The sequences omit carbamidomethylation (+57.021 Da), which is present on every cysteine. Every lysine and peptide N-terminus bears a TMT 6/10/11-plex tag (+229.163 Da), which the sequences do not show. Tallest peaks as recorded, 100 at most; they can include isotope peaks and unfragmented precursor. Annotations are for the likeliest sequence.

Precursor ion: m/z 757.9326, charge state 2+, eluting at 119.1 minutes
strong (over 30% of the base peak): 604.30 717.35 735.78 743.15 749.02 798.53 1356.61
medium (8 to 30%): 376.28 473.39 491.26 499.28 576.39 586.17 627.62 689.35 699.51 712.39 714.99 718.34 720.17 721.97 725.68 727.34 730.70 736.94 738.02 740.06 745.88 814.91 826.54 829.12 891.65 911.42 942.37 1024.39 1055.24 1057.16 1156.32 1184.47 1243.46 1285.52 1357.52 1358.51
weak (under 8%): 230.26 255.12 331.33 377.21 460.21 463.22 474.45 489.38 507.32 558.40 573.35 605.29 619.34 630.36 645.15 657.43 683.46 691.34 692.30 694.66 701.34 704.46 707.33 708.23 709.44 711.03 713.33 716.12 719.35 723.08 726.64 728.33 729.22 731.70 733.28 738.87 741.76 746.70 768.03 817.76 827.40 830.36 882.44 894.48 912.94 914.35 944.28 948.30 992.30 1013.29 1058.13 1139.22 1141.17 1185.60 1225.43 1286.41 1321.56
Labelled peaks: 460.21 y4, 573.35 y5 +L, 701.34 y6 +Q, 798.53 y7 +P, 911.42 y8 +L, 1024.39 y9 +L, 1184.47 y10 +C, 491.26 b2 +TC, 604.30 b3 +L, 717.35 b4 +L, 942.37 b6 +PQ, 1156.32 b8 +LT, 1243.46 b9 +S, 255.12 y2-NH3, 894.48 y8-NH3, 586.17 b3-H2O, 1225.43 b9-H2O, 463.22 a2, 576.39 a3, 689.35 a4, 749.02 p-H2O(2+), 605.29 b3 M+1, 718.34 b4 M+1, 1185.60 y10 M+1
Best hit: TCLLPQLTSPR (prob. 99%)
Calculated mass: 1513.8489 Da; Precursor mass error: +1.1 ppm; Explained intensity: 41%; Cleavages seen: 9 of 10; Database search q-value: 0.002; Source protein: Cullin-associated NEDD8-dissociated protein 1 (CAND1, Q86VP6); Residues: 178-188; Species: Homo sapiens; Neutral mass: 1513.851 Da; Specificity: one end was not made by the enzyme; Order not shown by the fragments: P10-R11

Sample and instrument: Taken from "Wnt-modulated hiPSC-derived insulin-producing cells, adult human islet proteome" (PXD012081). Taxon: Homo sapiens. Sample conditions: run type: fraction series; material: hiPSC-derived pancreatic endocrine cells and adult pancreatic islets (mixed in TMT pool); extract: basic pH reversed-phase peptide fraction. The proteins underwent trypsin digestion. Instrument used: Orbitrap Fusion. Fragmentation used: CID. The fragment scans are low resolution (about ±0.5 m/z).